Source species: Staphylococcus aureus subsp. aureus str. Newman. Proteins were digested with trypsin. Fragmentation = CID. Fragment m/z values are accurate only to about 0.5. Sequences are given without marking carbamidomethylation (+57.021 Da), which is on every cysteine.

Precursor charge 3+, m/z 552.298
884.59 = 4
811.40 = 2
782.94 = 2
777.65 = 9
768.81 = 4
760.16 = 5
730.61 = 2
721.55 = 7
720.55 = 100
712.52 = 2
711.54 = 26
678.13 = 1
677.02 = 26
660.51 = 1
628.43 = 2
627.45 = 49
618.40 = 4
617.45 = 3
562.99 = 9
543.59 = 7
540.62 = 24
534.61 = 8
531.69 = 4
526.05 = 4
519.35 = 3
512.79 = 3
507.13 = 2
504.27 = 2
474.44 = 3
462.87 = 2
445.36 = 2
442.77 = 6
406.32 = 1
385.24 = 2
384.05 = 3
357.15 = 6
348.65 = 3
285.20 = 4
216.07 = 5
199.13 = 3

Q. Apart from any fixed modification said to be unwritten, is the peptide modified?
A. Yes. Modification(s): a heavy SILAC label on K11 and a heavy SILAC label on R14.

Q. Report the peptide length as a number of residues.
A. Residue count: 14.

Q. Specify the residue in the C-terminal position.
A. R, that is, arginine.

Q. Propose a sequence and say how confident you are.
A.
1. TNSVESLLDDK(+8.01)FIR(+10.01) (prob. 0.99)

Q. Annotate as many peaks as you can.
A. 445.36 (y3) | 462.87 (y7++) | 519.35 (y8++) | 562.99 (y9++) | 627.45 (y10++) | 677.02 (y11++) | 720.55 (y12++) | 777.65 (y13++) | 216.07 (b2) | 618.40 (b6) | 711.54 (y12-H2O++) | 199.13 (b2-NH3) | 285.20 (b3-H2O)

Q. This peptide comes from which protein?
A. Probable glycine dehydrogenase (decarboxylating) subunit 2 (gcvPB, A6QH79), residues 29 to 42.

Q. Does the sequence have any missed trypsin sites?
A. Missed sites: 0.

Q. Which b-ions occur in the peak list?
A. b2 and b6.

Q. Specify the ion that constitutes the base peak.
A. Identity of m/z 720.55: y12++ - the last 12 residues (SVESLLDDKFIR), charge 2+.